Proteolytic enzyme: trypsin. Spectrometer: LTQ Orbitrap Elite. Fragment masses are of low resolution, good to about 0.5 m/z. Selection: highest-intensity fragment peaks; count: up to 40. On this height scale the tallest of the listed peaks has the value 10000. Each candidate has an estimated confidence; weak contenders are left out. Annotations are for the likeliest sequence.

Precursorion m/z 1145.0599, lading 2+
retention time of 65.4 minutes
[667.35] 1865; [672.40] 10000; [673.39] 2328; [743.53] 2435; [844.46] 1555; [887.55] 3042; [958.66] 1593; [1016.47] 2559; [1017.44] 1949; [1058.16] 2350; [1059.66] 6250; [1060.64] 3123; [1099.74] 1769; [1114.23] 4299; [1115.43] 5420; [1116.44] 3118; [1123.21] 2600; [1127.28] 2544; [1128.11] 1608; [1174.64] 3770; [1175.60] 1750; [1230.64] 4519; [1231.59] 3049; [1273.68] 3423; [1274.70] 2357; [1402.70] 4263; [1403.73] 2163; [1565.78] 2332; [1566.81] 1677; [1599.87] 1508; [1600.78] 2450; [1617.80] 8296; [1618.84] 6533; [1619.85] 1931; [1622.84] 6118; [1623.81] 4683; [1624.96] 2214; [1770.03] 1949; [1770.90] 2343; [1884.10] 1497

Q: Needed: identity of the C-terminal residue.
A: K, lysine.

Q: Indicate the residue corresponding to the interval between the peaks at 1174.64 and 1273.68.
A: The difference is 99.04, which corresponds to valine (V), residue mass 99.07.

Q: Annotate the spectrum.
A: 672.40 = y5 | 743.53 = y6 | 844.46 = y7 | 958.66 = y8 | 1059.66 = y9 | 1174.64 = y10 | 1273.68 = y11 | 1402.70 = y12 | 1565.78 = y13 | 1622.84 = y14 | 1770.03 = y15 | 667.35 = b5 | 887.55 = b7 | 1016.47 = b8 | 1230.64 = b10 | 1617.80 = b14 | 1599.87 = b14-H2O | 1600.78 = b14-NH3 | 673.39 = y5 13C | 1017.44 = b8 13C | 1060.64 = y9 13C | 1175.60 = y10 13C | 1231.59 = b10 13C | 1274.70 = y11 13C | 1403.73 = y12 13C | 1566.81 = y13 13C | 1618.84 = b14 13C | 1623.81 = y14 13C | 1770.90 = y15 13C

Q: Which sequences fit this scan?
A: {"KYDLFGYEVDTNTAPWIEK": "firm"}